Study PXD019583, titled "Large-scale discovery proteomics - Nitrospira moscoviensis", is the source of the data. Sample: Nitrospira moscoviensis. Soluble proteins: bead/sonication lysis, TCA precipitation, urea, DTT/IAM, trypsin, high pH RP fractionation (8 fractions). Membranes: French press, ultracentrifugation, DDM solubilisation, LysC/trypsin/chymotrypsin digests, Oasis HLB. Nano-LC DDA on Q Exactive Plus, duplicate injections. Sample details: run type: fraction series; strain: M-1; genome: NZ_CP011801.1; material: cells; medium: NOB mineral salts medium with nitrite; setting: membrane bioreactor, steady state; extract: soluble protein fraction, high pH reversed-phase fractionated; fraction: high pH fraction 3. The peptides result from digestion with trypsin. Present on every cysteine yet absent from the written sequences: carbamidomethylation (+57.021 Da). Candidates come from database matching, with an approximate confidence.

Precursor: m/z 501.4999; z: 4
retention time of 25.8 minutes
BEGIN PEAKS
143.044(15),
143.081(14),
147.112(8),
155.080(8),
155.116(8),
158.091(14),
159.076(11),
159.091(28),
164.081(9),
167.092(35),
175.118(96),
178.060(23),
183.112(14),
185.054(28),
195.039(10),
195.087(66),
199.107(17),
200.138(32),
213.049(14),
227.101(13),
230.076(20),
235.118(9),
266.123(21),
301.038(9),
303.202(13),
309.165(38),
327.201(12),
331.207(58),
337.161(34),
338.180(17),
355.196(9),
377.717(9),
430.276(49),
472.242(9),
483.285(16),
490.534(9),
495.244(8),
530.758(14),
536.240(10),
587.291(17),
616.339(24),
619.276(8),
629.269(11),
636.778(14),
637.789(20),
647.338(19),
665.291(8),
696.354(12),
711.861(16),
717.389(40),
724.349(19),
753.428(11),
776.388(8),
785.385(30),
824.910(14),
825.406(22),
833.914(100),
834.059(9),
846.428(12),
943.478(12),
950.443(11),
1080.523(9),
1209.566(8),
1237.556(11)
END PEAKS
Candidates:
* AAGHPFEGRHPETGEVGVR, very high
Modifications: none
Molecular formula: C86H131N29O27
Calculated mass: 2001.9769 Da
Share of listed intensity explained: 64%
Taxon: Nitrospira moscoviensis
Measured neutral mass: 2001.970 Da
Residues the ladder does not order: G3-H4, G8-H10, G14-E15, G17-V18
Interpreted peaks: 143.081 b2, 158.091 y1-17, 159.076 int. TG, 167.092 int. GH-28, 175.118 y1, 195.087 int. GH, 199.107 int. PE-28, 227.101 int. PE, 235.118 int. HP, 266.123 int. AGH, 309.165 a4, 331.207 y3, 337.161 b4, 430.276 y4, 472.242 y9^2, 530.758 b10^2, 587.291 int. PFEGR, 616.339 y6, 647.338 y12^2, 711.861 y13^2, 717.389 y7, 724.349 int. PFEGRH, 776.388 y14-18^2, 785.385 y14^2, 824.910 y15-18^2, 825.406 y15-17^2, 833.914 y15^2, 846.428 y8, 943.478 y9